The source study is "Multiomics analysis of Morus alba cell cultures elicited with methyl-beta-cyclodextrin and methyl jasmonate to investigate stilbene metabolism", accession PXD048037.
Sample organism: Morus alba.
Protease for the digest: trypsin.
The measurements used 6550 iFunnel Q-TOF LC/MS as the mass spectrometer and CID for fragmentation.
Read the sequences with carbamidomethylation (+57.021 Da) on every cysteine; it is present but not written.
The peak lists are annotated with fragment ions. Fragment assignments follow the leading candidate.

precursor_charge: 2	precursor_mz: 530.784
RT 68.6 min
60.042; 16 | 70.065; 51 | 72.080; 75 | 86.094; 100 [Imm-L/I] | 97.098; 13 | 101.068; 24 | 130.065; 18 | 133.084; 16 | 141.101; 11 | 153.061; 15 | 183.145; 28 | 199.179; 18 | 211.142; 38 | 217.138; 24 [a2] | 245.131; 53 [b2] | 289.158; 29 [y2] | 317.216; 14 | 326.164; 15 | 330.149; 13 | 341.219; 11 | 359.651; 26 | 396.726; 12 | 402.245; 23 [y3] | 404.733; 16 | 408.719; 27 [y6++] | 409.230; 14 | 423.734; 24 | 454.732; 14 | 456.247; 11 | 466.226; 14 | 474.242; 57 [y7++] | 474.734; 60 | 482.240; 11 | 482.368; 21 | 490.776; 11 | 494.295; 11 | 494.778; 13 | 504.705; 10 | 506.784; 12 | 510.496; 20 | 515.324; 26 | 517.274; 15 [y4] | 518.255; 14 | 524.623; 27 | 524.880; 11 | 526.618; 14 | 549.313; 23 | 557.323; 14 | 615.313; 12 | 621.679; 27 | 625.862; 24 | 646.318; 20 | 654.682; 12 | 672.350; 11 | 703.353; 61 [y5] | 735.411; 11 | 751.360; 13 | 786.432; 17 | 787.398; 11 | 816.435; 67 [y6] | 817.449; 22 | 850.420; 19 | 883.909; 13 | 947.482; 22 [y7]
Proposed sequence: LMIWDLNR
Confidence: 0.99
Modifications: none; Calculated monoisotopic mass: 1059.5535 Da; Matched intensity: 32%; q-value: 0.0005; Protein: WD-40 repeat-containing protein MSI3 (L484_008382, W9RXI4)